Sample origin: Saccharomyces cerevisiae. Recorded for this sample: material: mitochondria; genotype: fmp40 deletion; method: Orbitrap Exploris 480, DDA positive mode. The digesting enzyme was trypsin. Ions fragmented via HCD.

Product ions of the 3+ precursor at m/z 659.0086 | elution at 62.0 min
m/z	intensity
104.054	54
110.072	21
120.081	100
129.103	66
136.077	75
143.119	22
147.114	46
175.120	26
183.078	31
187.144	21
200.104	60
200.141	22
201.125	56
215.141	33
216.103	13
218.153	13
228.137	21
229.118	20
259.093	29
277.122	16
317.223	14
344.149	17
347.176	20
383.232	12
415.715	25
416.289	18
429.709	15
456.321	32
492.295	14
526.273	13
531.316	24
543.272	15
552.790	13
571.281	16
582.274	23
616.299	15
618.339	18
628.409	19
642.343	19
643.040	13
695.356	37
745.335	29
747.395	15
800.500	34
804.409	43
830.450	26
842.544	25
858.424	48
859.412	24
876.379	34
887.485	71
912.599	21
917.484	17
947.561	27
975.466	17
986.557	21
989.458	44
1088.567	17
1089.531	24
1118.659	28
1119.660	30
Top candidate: IPEHAFYMVGGIEDVVAK [near certain, 99%]
Calculated mass: 1973.9921 Da
Precursor mass error: +6.0 ppm
Intensity explained: 51%
Cleavages seen: 10 of 17
Protein's organism: Saccharomyces cerevisiae
Neutral mass: 1974.004 Da
Order not fixed by the main ion series: I1-F6, G11-E13
Identified fragments: immonium M = 104.054, immonium H = 110.072, immonium F = 120.081, y1-18 = 129.103, immonium Y = 136.077, y1 = 147.114, y2-18 = 200.141, y2-17 = 201.125, y2 = 218.153, int GGI = 228.137, y3 = 317.223, int EDV = 344.149, y4 = 416.289, b7^2 = 429.709, y5 = 531.316, int PEHAF = 582.274, y6-18 = 642.343, b6 = 695.356, int PEHAFY = 745.335, y8 = 830.450, b7 = 858.424, y9 = 887.485, y10 = 986.557, b8 = 989.458